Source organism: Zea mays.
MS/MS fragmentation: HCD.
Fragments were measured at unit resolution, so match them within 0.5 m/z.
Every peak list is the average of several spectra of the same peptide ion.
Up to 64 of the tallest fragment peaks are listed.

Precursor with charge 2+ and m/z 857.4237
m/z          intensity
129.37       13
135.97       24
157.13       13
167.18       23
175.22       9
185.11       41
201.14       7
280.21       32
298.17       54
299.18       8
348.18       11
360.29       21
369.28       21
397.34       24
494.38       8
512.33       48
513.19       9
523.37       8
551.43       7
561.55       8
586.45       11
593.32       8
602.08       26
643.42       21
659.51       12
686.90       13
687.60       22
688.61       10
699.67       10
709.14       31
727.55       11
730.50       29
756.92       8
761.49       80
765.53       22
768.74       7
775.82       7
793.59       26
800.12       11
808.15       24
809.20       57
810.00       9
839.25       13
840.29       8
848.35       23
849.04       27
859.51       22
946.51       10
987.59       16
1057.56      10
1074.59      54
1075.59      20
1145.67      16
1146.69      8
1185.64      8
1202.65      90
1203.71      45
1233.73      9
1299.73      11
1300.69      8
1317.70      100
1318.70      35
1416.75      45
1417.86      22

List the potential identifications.
PSIVDGASEQSGPEGRK
Conf.: high
Lower-ranked matches: -

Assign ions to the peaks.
{"157.13": "a2+", "167.18": "b2-H2O+", "185.11": "b2+", "280.21": "b3-H2O+", "298.17": "b3+", "360.29": "y3+", "369.28": "a4+", "397.34": "b4+", "494.38": "b5-H2O+", "512.33": "b5+", "513.19": "b5+ isotope", "551.43": "b6-H2O+", "586.45": "y5+", "602.08": "y12++", "643.42": "y6+", "659.51": "y13++", "709.14": "y14++", "727.55": "b8+", "730.50": "y7+", "765.53": "y15++", "800.12": "y16-H2O++", "809.20": "y16++", "848.35": "parent-H2O++", "987.59": "y9+", "1057.56": "y10-NH3+", "1074.59": "y10+", "1075.59": "y10+ isotope", "1145.67": "y11+", "1146.69": "y11+ isotope", "1185.64": "y12-NH3+", "1202.65": "y12+", "1203.71": "y12+ isotope", "1299.73": "y13-H2O+", "1317.70": "y13+", "1318.70": "y13+ isotope", "1416.75": "y14+", "1417.86": "y14+ isotope"}

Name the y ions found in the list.
y3, y5, y6, y7, y9, y10, y11, y12, y13, y14, y15 and y16.